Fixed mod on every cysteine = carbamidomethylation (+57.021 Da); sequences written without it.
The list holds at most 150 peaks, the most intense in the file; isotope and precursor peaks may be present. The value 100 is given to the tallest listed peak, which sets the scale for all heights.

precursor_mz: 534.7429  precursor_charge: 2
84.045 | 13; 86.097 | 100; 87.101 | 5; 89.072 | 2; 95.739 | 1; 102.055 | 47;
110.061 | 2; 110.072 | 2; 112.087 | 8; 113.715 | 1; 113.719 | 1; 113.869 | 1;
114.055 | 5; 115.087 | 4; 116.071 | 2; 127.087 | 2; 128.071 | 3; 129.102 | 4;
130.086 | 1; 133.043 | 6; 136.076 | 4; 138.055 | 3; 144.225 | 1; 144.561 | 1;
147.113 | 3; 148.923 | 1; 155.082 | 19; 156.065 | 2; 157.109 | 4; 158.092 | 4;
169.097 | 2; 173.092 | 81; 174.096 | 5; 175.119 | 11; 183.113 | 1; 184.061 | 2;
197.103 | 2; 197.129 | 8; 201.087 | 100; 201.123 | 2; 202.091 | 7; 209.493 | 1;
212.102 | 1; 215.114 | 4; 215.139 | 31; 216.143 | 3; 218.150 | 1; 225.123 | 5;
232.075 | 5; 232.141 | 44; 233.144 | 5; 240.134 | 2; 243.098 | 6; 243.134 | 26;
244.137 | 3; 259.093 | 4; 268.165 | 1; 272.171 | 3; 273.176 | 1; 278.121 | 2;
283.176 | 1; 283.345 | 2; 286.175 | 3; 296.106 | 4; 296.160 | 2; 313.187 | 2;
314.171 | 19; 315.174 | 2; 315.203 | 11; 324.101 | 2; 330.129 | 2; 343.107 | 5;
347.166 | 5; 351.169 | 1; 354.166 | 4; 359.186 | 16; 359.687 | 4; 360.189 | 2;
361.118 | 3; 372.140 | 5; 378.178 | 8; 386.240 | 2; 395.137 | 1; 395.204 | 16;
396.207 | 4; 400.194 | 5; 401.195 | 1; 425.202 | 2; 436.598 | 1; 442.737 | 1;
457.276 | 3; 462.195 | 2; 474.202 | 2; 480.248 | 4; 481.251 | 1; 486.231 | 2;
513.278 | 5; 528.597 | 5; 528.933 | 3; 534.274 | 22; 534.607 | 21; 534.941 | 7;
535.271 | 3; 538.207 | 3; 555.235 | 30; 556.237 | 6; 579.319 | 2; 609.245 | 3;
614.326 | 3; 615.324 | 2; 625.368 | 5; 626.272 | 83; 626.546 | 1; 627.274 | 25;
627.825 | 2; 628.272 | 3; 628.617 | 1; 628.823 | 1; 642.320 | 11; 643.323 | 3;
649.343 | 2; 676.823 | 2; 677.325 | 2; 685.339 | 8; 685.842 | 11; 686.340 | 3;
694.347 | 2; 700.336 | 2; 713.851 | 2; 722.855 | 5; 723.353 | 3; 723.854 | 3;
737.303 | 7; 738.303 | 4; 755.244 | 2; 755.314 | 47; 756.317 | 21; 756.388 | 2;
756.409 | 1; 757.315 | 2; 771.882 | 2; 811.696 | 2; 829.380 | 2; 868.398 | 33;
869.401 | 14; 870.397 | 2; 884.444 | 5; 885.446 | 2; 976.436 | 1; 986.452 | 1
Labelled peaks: 84.045: Imm-E-H2O | 86.097: Imm-L/I | 87.101: Imm-L/I isotope | 102.055: Imm-E | 112.087: Imm-R-NH3 | 133.043: Imm-C(cam) | 136.076: Imm-Y | 157.109: y_1-H2O | 158.092: y_1-NH3 | 173.092: a_2 | 174.096: a_2 isotope | 175.119: y_1 | 201.087: b_2 | 202.091: b_2 isotope | 215.114: y_2-NH3 | 215.139: internal-EL-CO | 216.143: internal-EL-CO isotope | 225.123: internal-EL-H2O | 232.075: internal-AC | 232.141: y_2 | 233.144: y_2 isotope | 243.134: internal-EL | 244.137: internal-EL isotope | 278.121: y_4 2+ | 286.175: a_3 | 296.106: internal-CY-CO | 296.160: b_3-H2O | 314.171: b_3 | 315.174: b_3 isotope | 324.101: internal-CY | 343.107: internal-EAC-H2O | 361.118: internal-EAC | 378.178: y_3-NH3 | 395.137: internal-ACY | 395.204: y_3 | 396.207: y_3 isotope | 425.202: b_4-H2O | 474.202: internal-LEAC | 538.207: y_4-NH3 | 555.235: y_4 | 556.237: y_4 isotope | 609.245: y_5-NH3 | 626.272: y_5 | 627.274: y_5 isotope | 628.272: y_5 2nd isotope | 737.303: y_6-H2O | 738.303: y_6-H2O isotope | 755.314: y_6 | 756.317: y_6 isotope | 757.315: y_6 2nd isotope | 868.398: y_7 | 869.401: y_7 isotope | 870.397: y_7 2nd isotope
Best match: AELEACYGR, 99%
Formula: C44H69N13O16S
Precursor error: +0.6 ppm
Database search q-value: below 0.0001
Species: Dicentrarchus labrax
Observed mass: 1067.471 Da

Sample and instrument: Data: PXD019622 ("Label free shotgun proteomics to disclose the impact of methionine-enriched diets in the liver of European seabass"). Species of origin: Dicentrarchus labrax. Sample details: material: liver; time: 85 days of feeding. Proteolysis was carried out with trypsin. The instrument was Q Exactive.